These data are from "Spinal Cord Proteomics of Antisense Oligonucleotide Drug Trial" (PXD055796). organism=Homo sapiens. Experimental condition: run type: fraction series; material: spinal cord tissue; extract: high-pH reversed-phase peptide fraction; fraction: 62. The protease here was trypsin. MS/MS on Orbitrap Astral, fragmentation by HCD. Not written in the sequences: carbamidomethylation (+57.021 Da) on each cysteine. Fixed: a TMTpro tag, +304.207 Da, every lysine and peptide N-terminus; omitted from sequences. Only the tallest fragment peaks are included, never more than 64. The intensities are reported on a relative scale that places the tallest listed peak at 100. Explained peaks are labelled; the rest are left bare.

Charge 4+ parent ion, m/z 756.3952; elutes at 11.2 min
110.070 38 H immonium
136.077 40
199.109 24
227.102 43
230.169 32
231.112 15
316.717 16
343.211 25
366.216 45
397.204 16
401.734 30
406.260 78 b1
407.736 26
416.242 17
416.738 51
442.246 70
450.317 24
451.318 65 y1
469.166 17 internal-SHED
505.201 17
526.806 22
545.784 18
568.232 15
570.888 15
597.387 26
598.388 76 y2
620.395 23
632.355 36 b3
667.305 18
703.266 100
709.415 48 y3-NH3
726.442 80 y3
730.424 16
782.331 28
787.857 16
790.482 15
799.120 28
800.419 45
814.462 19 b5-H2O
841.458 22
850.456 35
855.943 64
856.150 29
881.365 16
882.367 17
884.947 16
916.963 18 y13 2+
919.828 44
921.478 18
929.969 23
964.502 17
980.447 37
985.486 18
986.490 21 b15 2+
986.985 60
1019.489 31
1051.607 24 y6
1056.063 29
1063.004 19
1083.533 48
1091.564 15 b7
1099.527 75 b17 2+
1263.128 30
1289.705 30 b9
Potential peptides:
1) TPEVTCVVVDVSHEDPEVQFK (0.99)
Molecular formula: C121[13C]14H214N28[15N]4O43S; Calculated mass: 3021.5614 Da; Bond coverage: 10 of 20; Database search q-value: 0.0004; From protein: Immunoglobulin heavy constant gamma 3 (IGHG3, P01860); Organism: Homo sapiens; Stretches of unproven order: P2-E3, V4-V7, D10-D15, P16-E17